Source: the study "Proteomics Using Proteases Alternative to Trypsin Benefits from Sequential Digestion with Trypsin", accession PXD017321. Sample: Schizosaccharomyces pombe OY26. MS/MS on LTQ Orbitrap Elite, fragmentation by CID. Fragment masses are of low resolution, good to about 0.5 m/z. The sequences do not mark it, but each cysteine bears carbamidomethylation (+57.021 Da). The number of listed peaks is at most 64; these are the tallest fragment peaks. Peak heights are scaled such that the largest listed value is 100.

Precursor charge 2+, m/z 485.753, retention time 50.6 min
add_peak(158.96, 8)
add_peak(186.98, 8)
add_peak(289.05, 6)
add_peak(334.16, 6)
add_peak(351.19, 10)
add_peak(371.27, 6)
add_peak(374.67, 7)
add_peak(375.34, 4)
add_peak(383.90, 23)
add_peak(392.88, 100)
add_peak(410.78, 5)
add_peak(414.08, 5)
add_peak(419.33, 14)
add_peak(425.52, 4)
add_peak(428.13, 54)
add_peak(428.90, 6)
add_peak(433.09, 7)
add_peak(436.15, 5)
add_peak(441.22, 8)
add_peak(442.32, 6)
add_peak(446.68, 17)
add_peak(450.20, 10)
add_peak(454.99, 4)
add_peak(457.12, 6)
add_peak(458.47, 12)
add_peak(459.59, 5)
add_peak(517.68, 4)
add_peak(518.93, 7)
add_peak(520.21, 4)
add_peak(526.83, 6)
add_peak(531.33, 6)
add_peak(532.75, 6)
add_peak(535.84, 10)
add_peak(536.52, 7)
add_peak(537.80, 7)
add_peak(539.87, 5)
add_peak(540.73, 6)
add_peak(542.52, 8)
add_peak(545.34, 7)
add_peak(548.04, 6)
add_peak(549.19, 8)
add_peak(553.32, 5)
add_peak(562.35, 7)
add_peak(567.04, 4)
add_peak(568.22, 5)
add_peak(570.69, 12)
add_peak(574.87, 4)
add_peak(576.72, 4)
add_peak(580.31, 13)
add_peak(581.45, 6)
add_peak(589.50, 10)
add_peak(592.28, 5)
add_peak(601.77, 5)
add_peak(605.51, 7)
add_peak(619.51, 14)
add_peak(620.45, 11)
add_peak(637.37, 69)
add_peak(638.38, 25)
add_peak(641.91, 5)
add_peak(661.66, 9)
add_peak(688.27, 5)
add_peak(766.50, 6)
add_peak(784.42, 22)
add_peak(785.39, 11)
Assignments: b2 (186.98), y3 (351.19), y7^2 (392.88), y8-H2O^2 (419.33), y8^2 (428.13), y5-H2O (562.35), y5 (580.31), y5+i (581.45), a6 (592.28), y6 (637.37), y6+i (638.38), y7-H2O (766.50), y7 (784.42), y7+i (785.39)
Top candidate: DAFGTKFGK 99%
PTMs: none; Monoisotopic mass: 969.4920 Da; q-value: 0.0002; Residues the ladder does not order: T5-K6, F7-K9